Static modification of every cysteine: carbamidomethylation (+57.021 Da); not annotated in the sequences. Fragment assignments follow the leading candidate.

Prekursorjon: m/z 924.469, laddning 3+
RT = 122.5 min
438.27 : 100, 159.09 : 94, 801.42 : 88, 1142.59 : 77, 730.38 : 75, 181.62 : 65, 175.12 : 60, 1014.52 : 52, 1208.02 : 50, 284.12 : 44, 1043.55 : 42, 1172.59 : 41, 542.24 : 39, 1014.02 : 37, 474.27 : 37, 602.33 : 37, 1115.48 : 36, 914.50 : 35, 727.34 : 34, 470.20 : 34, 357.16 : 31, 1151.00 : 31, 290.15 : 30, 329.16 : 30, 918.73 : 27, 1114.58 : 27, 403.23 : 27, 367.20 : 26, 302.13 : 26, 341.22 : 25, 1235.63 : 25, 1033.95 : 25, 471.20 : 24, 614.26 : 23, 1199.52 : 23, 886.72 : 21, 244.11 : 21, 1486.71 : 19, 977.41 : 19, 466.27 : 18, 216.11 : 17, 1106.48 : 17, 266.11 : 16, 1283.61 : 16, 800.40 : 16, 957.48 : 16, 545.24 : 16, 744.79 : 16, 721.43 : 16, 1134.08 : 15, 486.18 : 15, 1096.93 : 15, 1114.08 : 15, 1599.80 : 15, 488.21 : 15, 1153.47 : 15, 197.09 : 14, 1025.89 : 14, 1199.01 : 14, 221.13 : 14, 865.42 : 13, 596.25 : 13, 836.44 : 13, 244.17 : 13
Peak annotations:
175.12 y1+ +R
290.15 y2+ +D
403.23 y3+ +I
474.27 y4+ +A
602.33 y5+ +Q
730.38 y6+ +Q
801.42 y7+ +A
914.50 y8+ +L
1043.55 y9+ +E
1172.59 y10+ +E
957.48 y16++
1014.02 y17++ +L
1114.08 y19++ +SI
1142.59 y20++ +G
1235.63 y21++ +W
302.13 b3+ +[+42.0106]-ATS
488.21 b4+ +W
545.24 b5+ +G
1486.71 b13+
1599.80 b14+ +L
800.40 b14++
1134.08 y20-NH3++
197.09 b2-H2O+
284.12 b3-H2O+
470.20 b4-H2O+
614.26 b6-H2O+
727.34 b7-H2O+
216.11 WG-CO internal
244.11 WG internal
159.09 imm(W)
1014.52 y17++ M+1
1114.58 y19++ M+1
Peptide matches:
- [+42.0106]-ATSWGSILQDEKQLEELAQQAIDR (0.99)
Molecular formula: C119H191N33O43; Monoisotopic mass: 2770.3774 Da; Bonds covered: 16 of 23; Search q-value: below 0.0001; Protein: Glutathione synthetase (Gss, G3HAP7); Position in protein: 2-25; Organism: Cricetulus griseus; Neutral mass: 2770.385 Da

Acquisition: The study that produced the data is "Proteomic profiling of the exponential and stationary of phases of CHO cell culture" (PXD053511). Sample from Cricetulus griseus. Experimental condition: strain: CHO-K1GS (non-antibody producing); material: cell pellet; medium: CD FortiCHO with 4 mM L-glutamine; treatment: cycloheximide before harvest; dose: 100 µg/ml for 5 min; time: 96 h (exponential phase). Protease for the digest: trypsin. Acquisition: HCD on Orbitrap Eclipse.